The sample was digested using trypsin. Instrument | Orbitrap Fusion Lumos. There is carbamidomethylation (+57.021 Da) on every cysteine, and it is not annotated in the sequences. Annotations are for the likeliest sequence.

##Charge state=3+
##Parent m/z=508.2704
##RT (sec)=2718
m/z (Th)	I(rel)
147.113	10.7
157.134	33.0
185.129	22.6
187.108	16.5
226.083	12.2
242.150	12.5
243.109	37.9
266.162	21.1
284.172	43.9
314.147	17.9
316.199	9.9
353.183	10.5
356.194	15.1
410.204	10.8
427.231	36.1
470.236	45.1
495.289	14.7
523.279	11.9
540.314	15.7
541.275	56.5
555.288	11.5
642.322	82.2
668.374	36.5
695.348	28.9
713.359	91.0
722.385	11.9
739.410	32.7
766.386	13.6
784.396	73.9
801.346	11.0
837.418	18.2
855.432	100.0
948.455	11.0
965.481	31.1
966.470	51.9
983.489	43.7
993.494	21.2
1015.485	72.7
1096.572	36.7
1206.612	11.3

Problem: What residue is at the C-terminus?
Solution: K = lysine.

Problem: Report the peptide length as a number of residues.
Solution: Its length is 15 residues.

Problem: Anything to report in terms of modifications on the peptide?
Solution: No, nothing to report.

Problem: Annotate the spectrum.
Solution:
147.11  y1
157.13  a2
185.13  b2
242.15  int QL
243.11  int NQ
266.16  y2-H2O
284.17  y2
314.15  int ANQ
356.19  int NQL
410.20  b4-NH3
427.23  b4
470.24  y4
540.31  b5
541.28  y5
642.32  y6
668.37  b6
695.35  y7-H2O
713.36  y7
722.39  b7-NH3
739.41  b7
766.39  y8-H2O
784.40  y8
837.42  y9-H2O
855.43  y9
965.48  y10-H2O
966.47  y10-NH3
983.49  y10
1096.57  y11

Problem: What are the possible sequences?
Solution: LANQLQAAATAGEHK - confident

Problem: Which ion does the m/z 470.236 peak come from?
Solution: Ion y4 is the peak at m/z 470.236: the last 4 residues (GEHK), charge 1+.

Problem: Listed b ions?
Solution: b2, b4, b5, b6 and b7.

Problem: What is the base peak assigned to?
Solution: At m/z 855.432: y9, corresponding to the last 9 residues (AAATAGEHK), charge 1+.